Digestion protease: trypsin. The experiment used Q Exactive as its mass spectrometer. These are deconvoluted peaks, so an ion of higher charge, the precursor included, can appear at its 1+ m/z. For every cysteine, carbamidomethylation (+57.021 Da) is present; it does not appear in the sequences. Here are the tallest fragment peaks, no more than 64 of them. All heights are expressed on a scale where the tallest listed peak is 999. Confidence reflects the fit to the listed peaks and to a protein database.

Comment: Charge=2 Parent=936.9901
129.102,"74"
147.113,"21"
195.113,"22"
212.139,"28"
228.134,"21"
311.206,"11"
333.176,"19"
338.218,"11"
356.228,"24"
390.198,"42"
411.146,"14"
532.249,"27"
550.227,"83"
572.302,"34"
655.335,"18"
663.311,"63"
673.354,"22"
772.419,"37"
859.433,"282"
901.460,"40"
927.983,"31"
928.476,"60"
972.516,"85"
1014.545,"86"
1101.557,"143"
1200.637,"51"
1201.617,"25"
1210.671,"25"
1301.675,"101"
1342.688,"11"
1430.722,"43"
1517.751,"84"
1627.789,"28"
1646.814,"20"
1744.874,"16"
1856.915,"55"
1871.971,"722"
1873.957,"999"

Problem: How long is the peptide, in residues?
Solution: 17 amino acid residues.

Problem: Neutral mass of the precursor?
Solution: That works out to 1871.966 Da: (m/z − 1.00728) × 2.

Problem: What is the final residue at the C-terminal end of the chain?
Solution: Lysine (K).

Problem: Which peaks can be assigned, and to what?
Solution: 147.11: y1; 333.18: y3; 390.20: y4; 550.23: y5; 663.31: y6; 859.43: y8; 972.52: y9; 1101.56: y10; 1200.64: y11; 1301.68: y12; 1430.72: y13; 1517.75: y14; 1744.87: y16; 356.23: b3; 572.30: b5; 673.35: b6; 772.42: b7; 901.46: b8; 1014.55: b9; 1210.67: b11; 129.10: y1-H2O; 1627.79: y15-H2O; 338.22: b3-H2O; 655.34: b6-H2O; 927.98: prec-H2O^2+; 928.48: prec-NH3^2+; 228.13: internal VQ

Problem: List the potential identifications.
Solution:
  KVQSETVELPVLCGGEK: 0.99